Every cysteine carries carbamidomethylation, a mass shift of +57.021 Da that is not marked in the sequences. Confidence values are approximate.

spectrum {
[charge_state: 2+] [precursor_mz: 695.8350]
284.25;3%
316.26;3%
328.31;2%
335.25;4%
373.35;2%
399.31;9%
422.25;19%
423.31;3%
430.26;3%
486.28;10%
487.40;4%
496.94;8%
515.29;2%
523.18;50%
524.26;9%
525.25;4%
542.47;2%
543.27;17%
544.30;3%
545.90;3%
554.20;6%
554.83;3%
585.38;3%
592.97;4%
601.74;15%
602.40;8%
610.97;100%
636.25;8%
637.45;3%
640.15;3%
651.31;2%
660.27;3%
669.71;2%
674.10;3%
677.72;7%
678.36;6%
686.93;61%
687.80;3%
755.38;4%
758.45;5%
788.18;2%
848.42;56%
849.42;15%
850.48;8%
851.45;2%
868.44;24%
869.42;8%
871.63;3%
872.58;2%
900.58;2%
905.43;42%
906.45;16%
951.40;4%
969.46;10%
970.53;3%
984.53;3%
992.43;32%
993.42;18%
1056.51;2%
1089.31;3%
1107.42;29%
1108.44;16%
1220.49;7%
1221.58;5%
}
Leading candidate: AVLDSGPDITSCR
Estimated probability: 99%
Mods: only the fixed ones
Formula: C56H95N17O22S
Monoisotopic mass: 1389.6558 Da
Mass error: -0.3 ppm
Intensity explained: 86%
Source protein: Fibronectin type-III domain-containing protein (CGI_10002505, K1PTQ6)
Residues the ladder does not order: P7-D8, C12-R13
Fragment matches: 335.25 y2 | 422.25 y3 | 523.18 y4 | 636.25 y5 | 848.42 y7 | 905.43 y8 | 992.43 y9 | 1107.42 y10 | 554.20 y10^2 | 1220.49 y11 | 610.97 y11^2 | 660.27 y12^2 | 284.25 b3 | 399.31 b4 | 486.28 b5 | 543.27 b6 | 755.38 b8 | 868.44 b9 | 969.46 b10 | 1056.51 b11 | 601.74 y11-18^2 | 951.40 b10-18 | 515.29 a6 | 686.93 precursor-18^2 | 423.31 y3 13C | 487.40 b5 13C | 524.26 y4 13C | 544.30 b6 13C | 849.42 y7 13C | 869.42 b9 13C | 906.45 y8 13C | 970.53 b10 13C | 993.42 y9 13C | 1108.44 y10 13C | 1221.58 y11 13C

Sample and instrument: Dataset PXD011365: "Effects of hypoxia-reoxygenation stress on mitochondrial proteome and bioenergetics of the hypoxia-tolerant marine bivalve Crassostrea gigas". The sample is from Magallana gigas. Protease: trypsin. The fragment scans are low resolution (about ±0.5 m/z).